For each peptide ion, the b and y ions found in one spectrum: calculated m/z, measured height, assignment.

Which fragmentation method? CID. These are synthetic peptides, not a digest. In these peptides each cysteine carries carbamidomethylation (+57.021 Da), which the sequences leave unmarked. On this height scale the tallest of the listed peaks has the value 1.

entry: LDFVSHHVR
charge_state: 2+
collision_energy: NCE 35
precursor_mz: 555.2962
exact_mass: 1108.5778
peak_mz: [441.2407, 635.3372, 411.2463, 498.7541, 376.1867, 734.4056, 548.3052, 935.4734, 274.1874, 881.4741, 318.1722, 699.3461, 836.4050, 175.1190, 367.7065, 475.2551, 229.1183, 468.2403, 418.7061, 996.5010]
int: [1.00, 0.60, 0.25, 0.20, 0.17, 0.17, 0.12, 0.11, 0.09, 0.08, 0.07, 0.06, 0.06, 0.05, 0.05, 0.05, 0.03, 0.03, 0.01, 0.01]
ann: ["y7^2", "y5", "y3", "y8^2", "b3", "y6", "y4", "b8", "y2", "y7", "y5^2", "b6", "b7", "y1", "y6^2", "b4", "b2", "b8^2", "b7^2", "y8"]

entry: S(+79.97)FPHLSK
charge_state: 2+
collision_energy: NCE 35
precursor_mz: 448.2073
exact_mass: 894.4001
peak_mz: [581.3406, 291.1739, 364.7081, 315.0740, 484.2878, 347.2289, 234.1448, 549.1857, 662.2698, 749.3018, 147.1128, 242.6475, 412.1268, 728.4090]
int: [1.00, 0.37, 0.34, 0.19, 0.18, 0.15, 0.11, 0.07, 0.06, 0.05, 0.03, 0.02, 0.02, 0.01]
ann: ["y5", "y5^2", "y6^2", "b2", "y4", "y3", "y2", "b4", "b5", "b6", "y1", "y4^2", "b3", "y6"]

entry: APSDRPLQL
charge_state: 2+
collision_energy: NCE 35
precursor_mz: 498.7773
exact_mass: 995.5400
peak_mz: [433.2299, 463.2587, 828.4574, 737.3940, 470.2973, 527.2573, 169.0972, 626.3984, 865.4526, 260.1605, 741.4254, 371.1561, 369.2007, 414.7323, 256.1292, 925.5101]
int: [1.00, 0.90, 0.30, 0.16, 0.14, 0.14, 0.06, 0.06, 0.06, 0.05, 0.05, 0.04, 0.03, 0.03, 0.01, 0.01]
ann: ["b8^2", "y8^2", "y7", "b7", "y4", "b5", "b2", "y5", "b8", "y2", "y6", "b4", "b7^2", "y7^2", "b3", "y8"]

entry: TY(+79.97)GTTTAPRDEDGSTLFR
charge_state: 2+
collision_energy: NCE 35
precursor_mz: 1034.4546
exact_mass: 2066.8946
peak_mz: [680.3726, 1388.5366, 924.4421, 1144.4670, 646.8151, 862.4159, 682.3337, 1292.6229, 795.3995, 732.8575, 783.3813, 1273.5096, 435.2714, 623.3511, 833.9052, 1893.7903, 536.3191, 1363.6600, 1445.5581, 322.1874, 705.2491, 723.2827, 776.2863, 1039.4691, 345.0846, 637.2585, 983.9307, 1464.7078, 1532.5901, 1746.7218]
int: [1.00, 0.74, 0.27, 0.25, 0.20, 0.17, 0.14, 0.14, 0.12, 0.11, 0.11, 0.09, 0.04, 0.04, 0.04, 0.04, 0.03, 0.03, 0.03, 0.02, 0.02, 0.02, 0.02, 0.02, 0.01, 0.01, 0.01, 0.01, 0.01, 0.01]
ann: ["y6", "b12", "y8", "b10", "y11^2", "y16^2", "y12^2", "y11", "y7", "y13^2", "y14^2", "b11", "y3", "y5", "y15^2", "b17", "y4", "y12", "b13", "y2", "b6", "b13^2", "b7", "y9", "b2", "b11^2", "y17^2", "y13", "b14", "b16"]

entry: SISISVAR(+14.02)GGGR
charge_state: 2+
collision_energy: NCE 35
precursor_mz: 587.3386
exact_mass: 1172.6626
peak_mz: [346.1833, 487.2805, 999.5582, 288.1554, 201.1234, 942.5367, 543.8226, 443.7645, 828.4938, 387.2225, 289.1619, 773.4377, 516.3001, 471.7720, 488.2715, 343.7065, 973.5538, 500.2827, 175.1190, 686.4056, 658.3770, 401.2395, 414.7505, 886.5217, 443.2613, 885.5153, 232.1404]
int: [1.00, 0.71, 0.52, 0.51, 0.49, 0.37, 0.36, 0.31, 0.29, 0.21, 0.19, 0.19, 0.17, 0.16, 0.16, 0.15, 0.13, 0.12, 0.09, 0.09, 0.08, 0.07, 0.07, 0.07, 0.06, 0.05, 0.03]
ann: ["y4", "y10^2", "b11", "b3", "b2", "b10", "y11^2", "y9^2", "b8", "y8^2", "y3", "y8", "y5", "b10^2", "b5", "y7^2", "y10", "b11^2", "y1", "y7", "b7", "b4", "b8^2", "y9", "b9^2", "b9", "y2"]

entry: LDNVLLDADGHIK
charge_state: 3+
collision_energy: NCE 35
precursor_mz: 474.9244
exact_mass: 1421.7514
peak_mz: [597.8275, 655.3409, 491.2718, 755.3682, 229.1183, 555.3137, 540.8060, 378.1878, 434.7298, 442.2296, 569.3042, 640.3413, 320.6743, 454.2773, 868.4523, 343.1612, 397.2558, 783.4247, 582.2882, 668.3978, 981.5364, 260.1969, 227.6423, 285.1557, 638.8303]
int: [1.00, 0.61, 0.34, 0.20, 0.16, 0.16, 0.14, 0.12, 0.12, 0.12, 0.11, 0.10, 0.09, 0.08, 0.07, 0.05, 0.05, 0.05, 0.04, 0.04, 0.04, 0.03, 0.02, 0.01, 0.01]
ann: ["y11^2", "y12^2", "y9^2", "y7", "b2", "b5", "y10^2", "y7^2", "y8^2", "b4", "y5", "y6", "y6^2", "y4", "y8", "b3", "y3", "b7", "b11^2", "b6", "y9", "y2", "y4^2", "y5^2", "b12^2"]

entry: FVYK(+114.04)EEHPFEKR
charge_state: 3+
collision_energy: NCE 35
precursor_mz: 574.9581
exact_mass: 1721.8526
peak_mz: [738.8651, 657.3335, 247.1441, 303.2139, 338.6925, 676.3777, 407.2219, 471.7432, 536.2645, 710.8303, 788.3994, 524.2484, 652.3453, 774.8777, 781.3879]
int: [1.00, 0.10, 0.05, 0.04, 0.04, 0.04, 0.03, 0.03, 0.03, 0.03, 0.03, 0.01, 0.01, 0.01, 0.01]
ann: ["y10^2", "y9^2", "b2", "y2", "y5^2", "y5", "y6^2", "y7^2", "y8^2", "b10^2", "y11^2", "b7^2", "b4", "b11^2", "b5"]